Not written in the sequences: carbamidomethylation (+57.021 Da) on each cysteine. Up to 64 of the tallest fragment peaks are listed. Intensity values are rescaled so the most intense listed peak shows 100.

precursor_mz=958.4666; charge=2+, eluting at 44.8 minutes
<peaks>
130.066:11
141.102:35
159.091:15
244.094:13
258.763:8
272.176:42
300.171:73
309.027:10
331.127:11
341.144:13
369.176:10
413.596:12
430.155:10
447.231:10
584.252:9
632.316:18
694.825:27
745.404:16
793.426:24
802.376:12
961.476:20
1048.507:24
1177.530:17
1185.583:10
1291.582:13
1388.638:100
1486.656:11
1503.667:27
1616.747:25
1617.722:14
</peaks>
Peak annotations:
ion	m/z
y4	447.23
y6	632.32
y7	745.40
y9	961.48
y10	1048.51
y11	1177.53
y12	1291.58
y13	1388.64
y13^2	694.83
y14	1503.67
y15	1616.75
b2	300.17
y14-17	1486.66
a2	272.18
int NE	244.09
int NES	331.13
int PNE	341.14
immonium W	159.09
Matches:
  IWLDPNESSEIANANSR	0.99
PTMs: none | Theoretical neutral mass: 1914.9072 Da | Cleavages seen: 10 of 16 | Measured neutral mass: 1914.919 Da | Order not fixed by the main ion series: I1-W2, S9-E10, A12-N13, A14-R17

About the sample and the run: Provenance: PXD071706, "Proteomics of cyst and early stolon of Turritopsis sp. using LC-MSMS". Sample conditions: organism: Turritopsis sp; material: cyst; treatment: mechanical injury. Digest: trypsin. Measured on LTQ Orbitrap (HCD).